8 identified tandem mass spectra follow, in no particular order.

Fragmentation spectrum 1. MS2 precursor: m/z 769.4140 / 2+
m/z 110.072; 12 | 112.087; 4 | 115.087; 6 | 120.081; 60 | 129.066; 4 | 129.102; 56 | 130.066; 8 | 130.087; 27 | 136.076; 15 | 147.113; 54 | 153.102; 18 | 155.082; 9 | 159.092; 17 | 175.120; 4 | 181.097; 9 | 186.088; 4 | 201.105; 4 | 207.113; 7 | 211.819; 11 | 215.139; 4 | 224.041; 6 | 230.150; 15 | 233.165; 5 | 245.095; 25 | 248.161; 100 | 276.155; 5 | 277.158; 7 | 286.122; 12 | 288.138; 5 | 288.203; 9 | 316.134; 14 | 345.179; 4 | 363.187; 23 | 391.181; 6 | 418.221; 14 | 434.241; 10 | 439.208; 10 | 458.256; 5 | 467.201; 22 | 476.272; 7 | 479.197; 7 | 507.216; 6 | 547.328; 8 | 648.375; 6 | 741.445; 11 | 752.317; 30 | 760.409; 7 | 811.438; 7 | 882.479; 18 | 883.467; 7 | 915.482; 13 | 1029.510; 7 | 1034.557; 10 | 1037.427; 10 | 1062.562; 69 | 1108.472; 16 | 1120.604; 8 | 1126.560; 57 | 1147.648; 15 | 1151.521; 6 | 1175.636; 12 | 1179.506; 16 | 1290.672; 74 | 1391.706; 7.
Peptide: FNRPIIC[+71.0371]FIDTK (confidence 90%)
Matched peaks:
112.087  imm R-NH3
120.081  imm F
129.102  y1-H2O
130.087  y1-NH3
147.113  y1
230.150  y2-H2O
245.095  b2-NH3
248.161  y2
288.138  int IC[+71.0371]
345.179  y3-H2O
363.187  y3
418.221  b3
458.256  y4-H2O
476.272  y4
741.445  b6
760.409  p-H2O^2
915.482  b7
1034.557  a8
1062.562  b8
1120.604  y9
1147.648  a9
1175.636  b9
1290.672  b10
1391.706  b11

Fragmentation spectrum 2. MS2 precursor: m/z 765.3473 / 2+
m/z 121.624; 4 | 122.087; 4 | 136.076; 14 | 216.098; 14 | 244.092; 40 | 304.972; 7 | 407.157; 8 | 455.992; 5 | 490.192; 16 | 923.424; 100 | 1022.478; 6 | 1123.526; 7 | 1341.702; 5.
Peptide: NEYTVPFVC[+71.0371]GC[+71.0371]R (confidence 90%)
Matched peaks:
136.076  imm Y
216.098  a2
244.092  b2
407.157  b3
490.192  b4-H2O
923.424  y7
1022.478  y8
1123.526  y9

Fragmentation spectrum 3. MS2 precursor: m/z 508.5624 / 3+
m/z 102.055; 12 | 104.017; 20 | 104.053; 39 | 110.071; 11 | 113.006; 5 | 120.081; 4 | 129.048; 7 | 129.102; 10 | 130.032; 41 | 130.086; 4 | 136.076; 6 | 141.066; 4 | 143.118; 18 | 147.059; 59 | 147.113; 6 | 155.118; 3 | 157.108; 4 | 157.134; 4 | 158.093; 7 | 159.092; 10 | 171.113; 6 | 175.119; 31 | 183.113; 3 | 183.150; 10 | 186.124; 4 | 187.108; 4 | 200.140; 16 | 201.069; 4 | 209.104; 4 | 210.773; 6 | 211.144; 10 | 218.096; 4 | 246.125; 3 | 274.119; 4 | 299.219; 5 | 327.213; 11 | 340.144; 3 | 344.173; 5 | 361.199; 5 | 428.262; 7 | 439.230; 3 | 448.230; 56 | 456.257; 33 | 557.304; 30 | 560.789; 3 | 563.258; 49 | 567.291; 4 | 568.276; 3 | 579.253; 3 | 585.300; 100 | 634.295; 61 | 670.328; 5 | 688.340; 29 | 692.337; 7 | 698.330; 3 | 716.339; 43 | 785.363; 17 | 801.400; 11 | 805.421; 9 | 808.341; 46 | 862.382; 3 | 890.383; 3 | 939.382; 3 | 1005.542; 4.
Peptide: RGLEEMC[+71.0371]ADSWR (confidence 90%)
Matched peaks:
102.055  imm E
104.053  imm M
143.118  int GL-CO
157.108  y1-H2O
158.093  y1-NH3
159.092  imm W
171.113  int GL
175.119  y1
246.125  int SW-CO
274.119  int SW
299.219  a3
327.213  b3
344.173  y2-NH3
361.199  y2
428.262  a4
439.230  b4-NH3
448.230  y3
456.257  b4
557.304  a5
563.258  y4
567.291  b5-H2O
568.276  b5-NH3
585.300  b5
634.295  y5
698.330  b6-H2O
716.339  b6
808.341  y6
890.383  b7
939.382  y7

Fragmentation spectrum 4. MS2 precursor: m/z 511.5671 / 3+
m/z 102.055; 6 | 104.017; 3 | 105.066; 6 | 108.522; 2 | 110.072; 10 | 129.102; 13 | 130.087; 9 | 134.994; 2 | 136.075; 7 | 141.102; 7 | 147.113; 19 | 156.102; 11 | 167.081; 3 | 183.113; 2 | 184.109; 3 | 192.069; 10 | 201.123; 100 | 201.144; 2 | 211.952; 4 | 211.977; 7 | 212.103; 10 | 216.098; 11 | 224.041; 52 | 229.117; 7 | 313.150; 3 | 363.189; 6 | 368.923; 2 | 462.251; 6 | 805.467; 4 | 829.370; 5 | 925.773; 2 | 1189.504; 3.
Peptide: DIPNTYHDDVSEK (confidence 90%)
Matched peaks:
102.055  imm E
110.072  imm H
129.102  y1-H2O
130.087  y1-NH3
136.075  imm Y
147.113  y1
184.109  int PN-CO
201.123  a2
212.103  int PN
216.098  int NT
229.117  b2
313.150  int PNT
363.189  y3
462.251  y4
829.370  y7
1189.504  y10-H2O

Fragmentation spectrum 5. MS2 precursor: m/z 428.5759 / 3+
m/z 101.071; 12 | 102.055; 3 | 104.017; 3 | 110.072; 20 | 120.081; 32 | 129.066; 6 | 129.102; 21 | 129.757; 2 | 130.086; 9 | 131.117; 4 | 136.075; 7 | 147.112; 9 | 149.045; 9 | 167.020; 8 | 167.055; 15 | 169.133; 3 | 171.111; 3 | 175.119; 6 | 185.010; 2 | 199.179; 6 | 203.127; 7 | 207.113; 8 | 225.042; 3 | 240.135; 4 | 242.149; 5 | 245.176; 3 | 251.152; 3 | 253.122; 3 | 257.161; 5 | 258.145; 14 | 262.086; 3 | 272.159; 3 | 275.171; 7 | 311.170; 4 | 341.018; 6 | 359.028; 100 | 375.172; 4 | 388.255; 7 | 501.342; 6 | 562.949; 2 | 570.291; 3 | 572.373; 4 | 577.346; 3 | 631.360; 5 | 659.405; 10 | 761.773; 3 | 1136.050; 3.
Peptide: M[+15.9949]NIHISALIQK (confidence 99%)
Matched peaks:
101.071  imm Q
110.072  imm H
129.102  y1-H2O
130.086  y1-NH3
147.112  y1
257.161  y2-H2O
258.145  y2-NH3
262.086  b2
272.159  int ISA
275.171  y2
311.170  b3-CH4SO
375.172  b3
388.255  y3
501.342  y4
572.373  y5
659.405  y6

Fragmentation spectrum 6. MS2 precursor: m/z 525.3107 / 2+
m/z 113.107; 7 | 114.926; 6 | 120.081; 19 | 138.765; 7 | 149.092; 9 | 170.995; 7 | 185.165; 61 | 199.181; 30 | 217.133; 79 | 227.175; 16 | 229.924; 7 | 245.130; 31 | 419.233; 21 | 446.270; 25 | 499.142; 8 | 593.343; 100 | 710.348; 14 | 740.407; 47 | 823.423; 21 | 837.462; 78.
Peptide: IVPFFASLR (confidence 99%)
Matched peaks:
120.081  imm F
185.165  a2
217.133  int PF-CO
245.130  int PF
419.233  y7^2
446.270  y4
593.343  y5
740.407  y6
837.462  y7

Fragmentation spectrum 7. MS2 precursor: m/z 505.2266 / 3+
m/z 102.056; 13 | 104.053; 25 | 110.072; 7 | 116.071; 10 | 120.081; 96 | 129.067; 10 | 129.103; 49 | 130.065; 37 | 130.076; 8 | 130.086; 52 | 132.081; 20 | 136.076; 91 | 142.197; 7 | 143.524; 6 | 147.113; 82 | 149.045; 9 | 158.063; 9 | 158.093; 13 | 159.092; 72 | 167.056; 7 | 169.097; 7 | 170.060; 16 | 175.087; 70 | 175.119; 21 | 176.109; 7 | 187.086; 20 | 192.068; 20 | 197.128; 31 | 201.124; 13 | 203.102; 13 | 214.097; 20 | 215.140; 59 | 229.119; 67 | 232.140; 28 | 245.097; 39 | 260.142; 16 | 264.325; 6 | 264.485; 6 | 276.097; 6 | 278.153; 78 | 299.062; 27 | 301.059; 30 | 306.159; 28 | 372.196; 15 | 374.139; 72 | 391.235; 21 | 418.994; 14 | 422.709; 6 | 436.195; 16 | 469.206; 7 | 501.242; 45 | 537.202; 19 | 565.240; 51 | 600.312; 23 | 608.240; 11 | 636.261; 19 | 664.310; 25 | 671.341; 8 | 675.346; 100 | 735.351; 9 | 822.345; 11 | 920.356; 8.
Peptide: ELPM[+15.9949]EYAVEM[+15.9949]NR (confidence 99%)
Matched peaks:
102.056  a1
104.053  imm M
136.076  imm Y
158.093  y1-NH3
175.119  y1
215.140  a2
372.196  y3-CH4SO
374.139  int PM[+15.9949]E
436.195  y3
469.206  b4-H2O
501.242  y4-CH4SO
537.202  int PM[+15.9949]EY
565.240  y4
600.312  y5-CH4SO
608.240  int PM[+15.9949]EYA
636.261  y10^2
664.310  y5
735.351  y6

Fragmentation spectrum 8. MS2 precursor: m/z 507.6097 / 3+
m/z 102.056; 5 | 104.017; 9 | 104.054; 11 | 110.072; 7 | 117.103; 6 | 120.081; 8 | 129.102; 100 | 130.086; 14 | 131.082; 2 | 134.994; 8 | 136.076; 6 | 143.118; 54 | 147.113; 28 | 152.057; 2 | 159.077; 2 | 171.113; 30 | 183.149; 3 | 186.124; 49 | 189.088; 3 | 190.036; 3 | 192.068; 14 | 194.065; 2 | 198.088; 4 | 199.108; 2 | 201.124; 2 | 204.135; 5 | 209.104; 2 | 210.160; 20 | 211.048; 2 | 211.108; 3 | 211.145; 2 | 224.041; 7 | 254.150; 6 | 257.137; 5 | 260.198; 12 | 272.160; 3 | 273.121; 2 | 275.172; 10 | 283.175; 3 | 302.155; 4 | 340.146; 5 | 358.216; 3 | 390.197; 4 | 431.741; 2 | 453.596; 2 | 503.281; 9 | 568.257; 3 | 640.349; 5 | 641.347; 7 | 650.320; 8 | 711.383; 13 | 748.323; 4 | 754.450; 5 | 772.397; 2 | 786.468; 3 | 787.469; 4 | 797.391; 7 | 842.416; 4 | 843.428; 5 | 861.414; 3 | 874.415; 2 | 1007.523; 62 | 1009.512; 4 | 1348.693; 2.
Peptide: LGSAGKPLFSC[+71.0371]EIK (confidence 90%)
Matched peaks:
102.056  imm E
120.081  imm F
129.102  y1-H2O
130.086  y1-NH3
143.118  a2
147.113  y1
171.113  b2
260.198  y2
273.121  int GSAG
283.175  int GKP
358.216  int PLF
650.320  y5
797.391  y6
1007.523  y8

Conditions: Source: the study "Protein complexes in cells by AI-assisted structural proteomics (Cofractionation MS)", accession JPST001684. Source species: Bacillus subtilis subsp. subtilis str. 168. The proteins had been digested by trypsin. Acquisition instrument: Q Exactive.